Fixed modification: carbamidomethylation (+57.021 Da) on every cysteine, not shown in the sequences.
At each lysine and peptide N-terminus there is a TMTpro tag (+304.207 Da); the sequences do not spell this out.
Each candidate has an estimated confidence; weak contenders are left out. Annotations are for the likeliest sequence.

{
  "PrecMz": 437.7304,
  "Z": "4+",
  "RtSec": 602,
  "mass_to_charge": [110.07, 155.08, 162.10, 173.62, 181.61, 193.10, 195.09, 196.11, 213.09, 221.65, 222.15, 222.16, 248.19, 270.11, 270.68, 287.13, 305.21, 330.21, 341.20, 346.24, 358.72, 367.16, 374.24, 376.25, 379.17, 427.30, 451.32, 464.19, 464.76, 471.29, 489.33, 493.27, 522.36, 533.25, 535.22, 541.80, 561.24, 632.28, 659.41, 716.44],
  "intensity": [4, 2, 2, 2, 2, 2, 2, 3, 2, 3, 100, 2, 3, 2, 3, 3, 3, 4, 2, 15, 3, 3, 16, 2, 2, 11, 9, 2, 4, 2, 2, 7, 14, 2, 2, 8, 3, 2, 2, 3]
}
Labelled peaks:
110.07	Imm-H
270.11	int(GPD)
305.21	whole tag
330.21	y3++
358.72	y4++
367.16	int(PGPD)
451.32	y1
464.76	y6++
471.29	b2-H3PO4
493.27	y7++
522.36	y2
541.80	y8++
561.24	int(PGPDGH)
659.41	y3
716.44	y4
Putative peptide: S[Phospho]PPPGPDGHAK
Confidence in the match: high, 99%
Molecular formula: C62[13C]14H121N16[15N]4O24P | Calculated monoisotopic mass: 1746.8951 Da | Cleavages seen: 7 of 10 | Protein match: tRNA (guanine-N(7)-)-methyltransferase non-catalytic subunit WDR4 (WDR4, P57081) | Location: 391-401 | Species: Homo sapiens | Observed mass: 1746.892 Da | Stretches of unproven order: S1-P3, P6-D7

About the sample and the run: Biological source: Homo sapiens. Sample details: strain: RPE1; material: cells; tmt mix: wild type and Cdh1 mutant, barasertib and untreated. Digestion protease: trypsin. Mass spectrometer: Orbitrap Eclipse. Fragmentation method: HCD.